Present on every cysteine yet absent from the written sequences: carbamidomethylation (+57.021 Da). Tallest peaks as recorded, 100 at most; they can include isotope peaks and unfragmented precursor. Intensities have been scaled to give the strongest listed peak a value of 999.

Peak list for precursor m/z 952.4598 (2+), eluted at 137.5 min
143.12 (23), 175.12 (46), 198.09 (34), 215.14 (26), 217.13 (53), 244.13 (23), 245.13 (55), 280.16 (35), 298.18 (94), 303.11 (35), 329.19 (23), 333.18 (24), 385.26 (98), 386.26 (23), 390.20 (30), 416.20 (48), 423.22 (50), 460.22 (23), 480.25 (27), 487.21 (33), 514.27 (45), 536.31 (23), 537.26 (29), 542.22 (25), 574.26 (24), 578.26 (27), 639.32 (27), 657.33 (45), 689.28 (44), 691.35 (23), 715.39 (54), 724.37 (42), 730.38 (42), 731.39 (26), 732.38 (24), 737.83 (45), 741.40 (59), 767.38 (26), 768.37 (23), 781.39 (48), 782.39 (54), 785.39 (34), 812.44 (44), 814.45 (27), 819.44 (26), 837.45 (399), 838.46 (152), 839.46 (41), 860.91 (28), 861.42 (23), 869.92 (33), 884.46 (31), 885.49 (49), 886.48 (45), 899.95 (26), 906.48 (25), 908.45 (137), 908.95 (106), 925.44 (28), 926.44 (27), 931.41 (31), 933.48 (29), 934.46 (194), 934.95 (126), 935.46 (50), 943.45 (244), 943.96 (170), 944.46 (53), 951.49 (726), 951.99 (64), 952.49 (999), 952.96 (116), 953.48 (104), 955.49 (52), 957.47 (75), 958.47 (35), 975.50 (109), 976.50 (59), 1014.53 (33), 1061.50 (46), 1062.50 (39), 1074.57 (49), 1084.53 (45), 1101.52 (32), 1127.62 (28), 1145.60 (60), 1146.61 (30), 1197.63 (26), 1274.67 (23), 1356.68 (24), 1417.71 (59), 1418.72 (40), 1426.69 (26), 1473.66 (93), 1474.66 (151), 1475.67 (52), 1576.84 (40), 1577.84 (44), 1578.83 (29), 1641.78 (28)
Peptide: EDELGSQAVYAGAVGQGPR (98%)
Mods: none | Formula: C80H126N24O30 | Theoretical neutral mass: 1902.9072 Da | Mass error: -1.1 ppm | Intensity explained: 16% | Cleavages seen: 9 of 18 | Neutral mass: 1902.905 Da | Specificity: one end was not made by the enzyme | Stretches of unproven order: E1-L4, G5-Q7, G12-V14, G15-Q16, G17-P18
Ion assignments:
175.12: y1
329.19: y3
487.21: b4
514.27: y5
724.37: y8-NH3
741.40: y8
812.44: y9
943.45: precursor-H2O^2
943.96: precursor-H2O^2 M+1
944.46: precursor-H2O^2 M+2
975.50: y10
976.50: y10 M+1
1074.57: y11
1145.60: y12
1146.61: y12 M+1
1417.71: y15
1418.72: y15 M+1

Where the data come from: Sample conditions: organism: Synechococcus; treatment: cyanophage infection. The digest was prepared with trypsin. MS instrument: Q Exactive | fragmentation: HCD.